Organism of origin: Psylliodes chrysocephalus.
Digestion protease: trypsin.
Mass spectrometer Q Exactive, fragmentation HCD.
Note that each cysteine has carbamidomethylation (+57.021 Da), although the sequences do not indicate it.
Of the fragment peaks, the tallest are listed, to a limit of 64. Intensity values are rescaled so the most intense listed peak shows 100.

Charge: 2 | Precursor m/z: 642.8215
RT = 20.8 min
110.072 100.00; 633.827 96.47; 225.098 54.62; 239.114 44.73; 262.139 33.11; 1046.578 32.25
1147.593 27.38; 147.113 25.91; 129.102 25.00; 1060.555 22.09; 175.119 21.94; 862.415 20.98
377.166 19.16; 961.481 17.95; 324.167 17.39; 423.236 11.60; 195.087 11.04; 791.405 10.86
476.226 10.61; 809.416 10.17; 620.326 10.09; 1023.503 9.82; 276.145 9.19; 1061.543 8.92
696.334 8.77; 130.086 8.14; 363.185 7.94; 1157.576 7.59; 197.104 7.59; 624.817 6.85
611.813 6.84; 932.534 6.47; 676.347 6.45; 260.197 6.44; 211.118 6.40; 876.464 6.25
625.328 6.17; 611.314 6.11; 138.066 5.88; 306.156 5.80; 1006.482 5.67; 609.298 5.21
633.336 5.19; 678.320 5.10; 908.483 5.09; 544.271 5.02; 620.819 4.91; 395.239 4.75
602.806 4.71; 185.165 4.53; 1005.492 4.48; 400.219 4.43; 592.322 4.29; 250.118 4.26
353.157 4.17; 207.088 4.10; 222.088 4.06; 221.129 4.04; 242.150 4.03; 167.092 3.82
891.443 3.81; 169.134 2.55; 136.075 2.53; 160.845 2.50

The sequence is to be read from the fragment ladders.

The neutral mass calculated from the precursor m/z 642.8215 and charge 2+ is 1283.628 Da.

Beginning at water plus a proton (19.018), read the y ions from the C-terminus:
y1 147.113: +128.095 = K
y2 262.139: +115.026 = D
y3 377.166: +115.027 = D
y ion 676.347: +299.181 = a gap, perhaps L/I + W
y ion 862.415: +186.068 = a gap, perhaps W, or A + D, or E + G
y ion 961.481: +99.066 = V
y ion 1060.555: +99.074 = V
y ion 1147.593: +87.038 = S
Gap from the last y ion to MH+: 137.04 = H

b ions: N-terminus first, starting mass one proton (1.007):
b2 225.098: +224.091 = a gap, perhaps H + S
b3 324.167: +99.069 = V
b4 423.236: +99.069 = V
b ion 609.298: +186.062 = a gap, perhaps W, or A + D, or E + G
b ion 696.334: +87.036 = S
b ion 809.416: +113.082 = L/I
b ion 908.483: +99.067 = V
b ion 1023.503: +115.020 = D
The gap from the last b ion to the whole peptide (MH+, less water) is 243.12, which corresponds to a gap, perhaps D + K, or R + S

Reading, N- to C-terminus: HSVV<186.062>SLVDDK (unresolved stretches are given as masses). Mass does not tell L from I, so L stands for either.

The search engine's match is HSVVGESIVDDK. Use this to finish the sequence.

- GE: calculated 186.064, observed 186.062
Its calculated mass is 1283.636 Da, and the precursor gives 1283.628.

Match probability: 90%
Fragment assignments: 147.11 is y1 | 262.14 is y2 | 377.17 is y3 | 676.35 is y6 | 862.42 is y8 | 961.48 is y9 | 1060.56 is y10 | 1147.59 is y11 | 225.10 is b2 | 324.17 is b3 | 423.24 is b4 | 609.30 is b6 | 696.33 is b7 | 809.42 is b8 | 908.48 is b9 | 1023.50 is b10 | 129.10 is y1-H2O | 130.09 is y1-NH3 | 207.09 is b2-H2O | 306.16 is b3-H2O | 678.32 is b7-H2O | 791.41 is b8-H2O | 1005.49 is b10-H2O | 197.10 is a2 | 395.24 is a4 | 633.83 is precursor-H2O 2+ | 110.07 is imm. H